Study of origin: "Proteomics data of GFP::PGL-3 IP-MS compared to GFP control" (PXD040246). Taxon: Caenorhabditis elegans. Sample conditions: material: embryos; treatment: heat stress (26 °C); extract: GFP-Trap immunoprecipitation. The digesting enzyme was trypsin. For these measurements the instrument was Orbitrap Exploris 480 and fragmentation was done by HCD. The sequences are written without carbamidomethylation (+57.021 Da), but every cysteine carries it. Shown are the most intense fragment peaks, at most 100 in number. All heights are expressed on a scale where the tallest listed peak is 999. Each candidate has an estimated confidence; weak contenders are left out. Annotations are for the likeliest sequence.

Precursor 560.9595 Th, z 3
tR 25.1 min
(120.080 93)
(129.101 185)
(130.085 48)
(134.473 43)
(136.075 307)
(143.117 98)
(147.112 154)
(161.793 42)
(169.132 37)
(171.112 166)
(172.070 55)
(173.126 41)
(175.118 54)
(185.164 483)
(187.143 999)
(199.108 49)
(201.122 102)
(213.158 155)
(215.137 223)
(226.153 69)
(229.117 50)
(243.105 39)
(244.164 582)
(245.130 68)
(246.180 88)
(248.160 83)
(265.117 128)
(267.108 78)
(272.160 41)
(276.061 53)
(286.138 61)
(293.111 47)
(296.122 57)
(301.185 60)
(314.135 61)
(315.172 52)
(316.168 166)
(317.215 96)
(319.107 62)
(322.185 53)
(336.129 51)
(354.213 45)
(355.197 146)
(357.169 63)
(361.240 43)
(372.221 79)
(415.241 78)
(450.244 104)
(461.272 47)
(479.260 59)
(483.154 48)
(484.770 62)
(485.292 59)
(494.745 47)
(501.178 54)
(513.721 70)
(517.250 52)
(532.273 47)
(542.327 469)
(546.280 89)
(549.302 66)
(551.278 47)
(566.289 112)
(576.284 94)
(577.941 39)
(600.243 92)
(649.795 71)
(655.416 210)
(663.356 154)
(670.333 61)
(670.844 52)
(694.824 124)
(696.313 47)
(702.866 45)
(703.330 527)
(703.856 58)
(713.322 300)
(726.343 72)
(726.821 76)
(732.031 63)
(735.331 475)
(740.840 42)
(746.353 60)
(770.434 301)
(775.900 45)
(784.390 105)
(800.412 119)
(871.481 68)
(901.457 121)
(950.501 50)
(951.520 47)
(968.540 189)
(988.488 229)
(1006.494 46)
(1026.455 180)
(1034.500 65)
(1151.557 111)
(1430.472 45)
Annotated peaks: 129.101 -> y1-H2O, 130.085 -> y1-NH3, 147.112 -> y1, 185.164 -> a2, 213.158 -> b2, 226.153 -> y2-H2O, 244.164 -> y2, 286.138 -> internal DIG, 296.122 -> internal PTD-H2O, 314.135 -> internal PTD, 354.213 -> y3-H2O, 355.197 -> y3-NH3, 357.169 -> b6++, 372.221 -> y3, 479.260 -> b4, 484.770 -> y9++, 513.721 -> b9++, 542.327 -> y5, 566.289 -> b5, 655.416 -> y6, 670.333 -> y12++, 713.322 -> b6, 726.343 -> y13-NH3++, 770.434 -> y7, 784.390 -> y14++, 871.481 -> y8, 951.520 -> y9-NH3, 968.540 -> y9, 1026.455 -> b9
Proposed peptides:
1) IVEHSM(+15.99)PTDIGLQPK (prob. 99%)
Elemental formula: C73H121N19O24S; Calculated mass: 1679.8553 Da; Precursor error: +0.8 ppm; Cleavages seen: 13 of 14; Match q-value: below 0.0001; Protein's organism: Caenorhabditis elegans; Measured neutral mass: 1679.857 Da; Order not fixed by the main ion series: G11-L12